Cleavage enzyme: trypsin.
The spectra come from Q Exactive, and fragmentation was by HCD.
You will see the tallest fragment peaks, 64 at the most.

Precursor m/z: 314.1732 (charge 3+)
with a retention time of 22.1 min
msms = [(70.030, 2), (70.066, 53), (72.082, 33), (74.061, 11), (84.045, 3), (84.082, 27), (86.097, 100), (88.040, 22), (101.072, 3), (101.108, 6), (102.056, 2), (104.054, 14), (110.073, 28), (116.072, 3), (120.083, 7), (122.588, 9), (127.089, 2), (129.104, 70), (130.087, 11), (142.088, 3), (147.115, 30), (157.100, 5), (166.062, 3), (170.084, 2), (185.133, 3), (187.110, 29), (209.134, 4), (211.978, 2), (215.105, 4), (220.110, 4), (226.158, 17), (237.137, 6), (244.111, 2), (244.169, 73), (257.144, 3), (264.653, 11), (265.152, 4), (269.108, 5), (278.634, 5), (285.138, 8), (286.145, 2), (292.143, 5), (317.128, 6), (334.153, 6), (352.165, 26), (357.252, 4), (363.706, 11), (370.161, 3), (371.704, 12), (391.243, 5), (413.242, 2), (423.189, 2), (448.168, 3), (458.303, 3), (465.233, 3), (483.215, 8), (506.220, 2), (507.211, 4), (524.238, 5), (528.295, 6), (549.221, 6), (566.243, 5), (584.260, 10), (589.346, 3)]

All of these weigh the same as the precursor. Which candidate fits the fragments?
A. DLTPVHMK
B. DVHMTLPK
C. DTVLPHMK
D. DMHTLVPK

Selected: B, DVHMTLPK. Matched b and y ions per candidate: 3 for A, 12 for B, 3 for C and 5 for D.

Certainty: 0.99
Annotation:
  70.066 immonium P
  72.082 immonium V
  74.061 y1^2
  84.082 immonium K-NH3
  86.097 immonium L/I
  88.040 a1
  101.108 immonium K
  104.054 immonium M
  110.073 immonium H
  122.588 y2^2
  129.104 y1-H2O
  130.087 y1-NH3
  147.115 y1
  187.110 a2
  215.105 b2
  226.158 y2-H2O
  237.137 internal VH
  244.169 y2
  269.108 internal HM
  334.153 b3-H2O
  352.165 b3
  357.252 y3
  363.706 y6^2
  370.161 internal HMT
  413.242 y7^2
  458.303 y4
  566.243 b5-H2O
  584.260 b5
  589.346 y5